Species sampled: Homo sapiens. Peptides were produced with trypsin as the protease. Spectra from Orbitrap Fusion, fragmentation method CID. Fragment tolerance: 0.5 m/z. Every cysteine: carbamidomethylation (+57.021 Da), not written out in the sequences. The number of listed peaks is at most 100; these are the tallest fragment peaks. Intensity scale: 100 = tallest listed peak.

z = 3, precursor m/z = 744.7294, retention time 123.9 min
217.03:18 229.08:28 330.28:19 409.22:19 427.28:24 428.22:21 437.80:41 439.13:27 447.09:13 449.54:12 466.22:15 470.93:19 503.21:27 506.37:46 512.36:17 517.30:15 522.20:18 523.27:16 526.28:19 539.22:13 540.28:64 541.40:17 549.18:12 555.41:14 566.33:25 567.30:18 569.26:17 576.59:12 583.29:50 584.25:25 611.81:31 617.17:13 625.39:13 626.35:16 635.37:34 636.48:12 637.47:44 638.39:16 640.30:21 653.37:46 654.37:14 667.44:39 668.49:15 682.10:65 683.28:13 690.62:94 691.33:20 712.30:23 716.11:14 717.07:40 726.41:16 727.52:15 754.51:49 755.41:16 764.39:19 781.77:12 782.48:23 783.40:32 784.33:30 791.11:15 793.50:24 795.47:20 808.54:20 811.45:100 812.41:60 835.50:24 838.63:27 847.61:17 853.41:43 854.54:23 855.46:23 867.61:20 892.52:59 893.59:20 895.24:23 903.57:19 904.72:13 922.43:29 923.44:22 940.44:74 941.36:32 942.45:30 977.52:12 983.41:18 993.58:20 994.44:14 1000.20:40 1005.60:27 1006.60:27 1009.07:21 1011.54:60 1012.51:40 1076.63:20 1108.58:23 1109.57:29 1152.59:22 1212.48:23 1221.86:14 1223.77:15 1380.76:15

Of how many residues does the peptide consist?
It has 22 residues.

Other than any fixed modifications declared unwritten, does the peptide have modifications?
The answer is no.

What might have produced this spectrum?
DTPILLEAPTGLAEGSSLHTPL (confidence 99%)

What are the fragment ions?
217.03 (b(2)), 229.08 (y(2)), 330.28 (y(3)), 409.22 (b(4)-H2O), 470.93 (y(9)^2), 506.37 (y(10)^2), 512.36 (a(5)), 540.28 (b(5)), 541.40 (b(5) iso1), 611.81 (b(12)^2), 625.39 (a(6)), 635.37 (b(6)-H2O), 636.48 (b(6)-H2O iso1), 653.37 (b(6)), 654.37 (b(6) iso1), 667.44 (y(6)), 668.49 (y(6) iso1), 690.62 (y(14)^2), 754.51 (y(7)), 755.41 (y(7) iso1), 764.39 (b(7)-H2O), 782.48 (b(7)), 783.40 (b(16)^2), 811.45 (y(8)), 812.41 (y(8) iso1), 835.50 (b(8)-H2O), 853.41 (b(8)), 854.54 (b(8) iso1), 903.57 (y(18)^2), 940.44 (y(9)), 941.36 (y(9) iso1), 993.58 (b(20)-H2O^2 or y(10)-H2O), 1011.54 (y(10)), 1012.51 (y(10) iso1), 1108.58 (b(11))

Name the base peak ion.
That peak, m/z 811.45, is y(8): the last 8 residues (GSSLHTPL), charge 1+.

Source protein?
Sp110 nuclear body protein (SP110, Q9HB58), residues 116 to 137.

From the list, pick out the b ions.
b2, b5, b6, b7, b8, b11, b12 and b16.

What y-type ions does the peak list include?
y2, y3, y6, y7, y8, y9, y10, y14 and y18.